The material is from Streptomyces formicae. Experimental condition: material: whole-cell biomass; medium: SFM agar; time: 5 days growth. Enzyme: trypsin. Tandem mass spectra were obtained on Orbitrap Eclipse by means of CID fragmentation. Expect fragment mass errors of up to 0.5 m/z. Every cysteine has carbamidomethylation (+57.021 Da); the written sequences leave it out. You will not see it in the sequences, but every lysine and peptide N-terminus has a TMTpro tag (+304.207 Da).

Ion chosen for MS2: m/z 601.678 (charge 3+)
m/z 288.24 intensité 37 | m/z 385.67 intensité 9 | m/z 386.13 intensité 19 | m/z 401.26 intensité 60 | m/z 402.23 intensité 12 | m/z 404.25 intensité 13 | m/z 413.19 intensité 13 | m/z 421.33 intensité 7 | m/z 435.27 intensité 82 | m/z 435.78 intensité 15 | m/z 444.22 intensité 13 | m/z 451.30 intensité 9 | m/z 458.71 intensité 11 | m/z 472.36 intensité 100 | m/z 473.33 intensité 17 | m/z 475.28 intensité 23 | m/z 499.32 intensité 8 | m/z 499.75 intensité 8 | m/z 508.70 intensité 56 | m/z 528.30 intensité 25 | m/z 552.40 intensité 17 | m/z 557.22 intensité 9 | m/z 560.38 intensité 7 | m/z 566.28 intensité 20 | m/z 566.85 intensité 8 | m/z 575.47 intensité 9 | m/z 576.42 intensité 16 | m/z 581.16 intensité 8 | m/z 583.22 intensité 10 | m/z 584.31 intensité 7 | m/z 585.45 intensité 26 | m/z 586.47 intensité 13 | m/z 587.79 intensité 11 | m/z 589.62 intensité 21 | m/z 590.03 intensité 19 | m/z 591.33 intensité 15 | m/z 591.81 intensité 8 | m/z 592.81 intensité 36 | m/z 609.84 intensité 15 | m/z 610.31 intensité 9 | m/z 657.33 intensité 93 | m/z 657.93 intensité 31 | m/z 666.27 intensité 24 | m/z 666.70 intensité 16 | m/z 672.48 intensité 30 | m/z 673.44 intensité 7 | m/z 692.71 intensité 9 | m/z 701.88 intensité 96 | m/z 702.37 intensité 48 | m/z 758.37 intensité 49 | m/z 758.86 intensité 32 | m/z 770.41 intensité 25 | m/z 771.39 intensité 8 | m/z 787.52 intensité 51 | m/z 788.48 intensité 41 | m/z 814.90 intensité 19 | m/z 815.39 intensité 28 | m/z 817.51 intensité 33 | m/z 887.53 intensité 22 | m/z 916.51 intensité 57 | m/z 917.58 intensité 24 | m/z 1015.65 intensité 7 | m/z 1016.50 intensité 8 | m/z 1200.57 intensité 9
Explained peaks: 288.24 is y2, 401.26 is y3, 402.23 is y3 13C, 404.25 is b1, 458.71 is y8^2+, 472.36 is y4, 473.33 is y4 13C, 475.28 is b2, 508.70 is b7^2+ or y9^2+, 566.28 is b8^2+, 576.42 is a3, 585.45 is y5, 586.47 is y5 13C, 591.33 is y11-H2O^2+, 609.84 is b9^2+, 657.33 is b10-H2O^2+, 666.27 is b10^2+, 672.48 is y6, 701.88 is b11^2+, 758.37 is b12^2+, 770.41 is b5-H2O or y7-NH3, 787.52 is y7, 814.90 is b13^2+, 887.53 is b6, 916.51 is y8, 917.58 is y8 13C, 1015.65 is y9, 1016.50 is b7
Interpretation: VAEPSVEDSIAILR (prob. 0.99)
Mods: only the fixed ones | Elemental formula: C73[13C]7H136N18[15N]2O26 | Explained intensity: 59% | Bonds covered: 11 of 13 | Precursor neutral mass: 1802.012 Da | Order not fixed by the main ion series: E3-S5